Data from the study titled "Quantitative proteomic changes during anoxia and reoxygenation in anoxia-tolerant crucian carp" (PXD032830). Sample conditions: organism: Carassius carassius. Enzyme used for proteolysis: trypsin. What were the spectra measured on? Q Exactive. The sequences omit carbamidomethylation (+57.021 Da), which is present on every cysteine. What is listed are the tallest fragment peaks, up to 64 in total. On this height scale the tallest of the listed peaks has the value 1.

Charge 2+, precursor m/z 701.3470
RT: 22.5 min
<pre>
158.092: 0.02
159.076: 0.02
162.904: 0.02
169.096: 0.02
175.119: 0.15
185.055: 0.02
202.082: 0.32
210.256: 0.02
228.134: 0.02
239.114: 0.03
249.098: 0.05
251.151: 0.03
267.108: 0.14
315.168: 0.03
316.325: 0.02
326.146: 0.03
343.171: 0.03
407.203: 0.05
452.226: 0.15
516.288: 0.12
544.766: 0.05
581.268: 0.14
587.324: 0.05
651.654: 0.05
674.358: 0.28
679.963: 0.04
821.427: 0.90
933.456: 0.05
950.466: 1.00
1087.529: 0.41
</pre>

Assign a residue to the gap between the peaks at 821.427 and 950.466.
Delta = 129.039; match: glutamate (E) (residue mass 129.043).

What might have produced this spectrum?
SNIHEFSAGVANR 0.99

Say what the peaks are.
158.09 = y1-NH3, 159.08 = int. SA, 175.12 = y1, 185.06 = b2-NH3, 202.08 = b2, 228.13 = int. NI, 239.11 = int. HE-CO, 249.10 = int. HE-H2O, 251.15 = int. IH, 267.11 = int. HE, 315.17 = b3, 343.17 = y3-NH3, 452.23 = b4, 516.29 = y5, 581.27 = b5, 587.32 = y6, 674.36 = y7, 821.43 = y8, 950.47 = y9, 1087.53 = y10

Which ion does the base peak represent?
m/z 950.466 is identified as y9, representing the last 9 residues (EFSAGVANR), charge 1+.

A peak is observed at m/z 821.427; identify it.
Identity of m/z 821.427: y8 - the last 8 residues (FSAGVANR), charge 1+.

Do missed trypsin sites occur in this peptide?
There are none.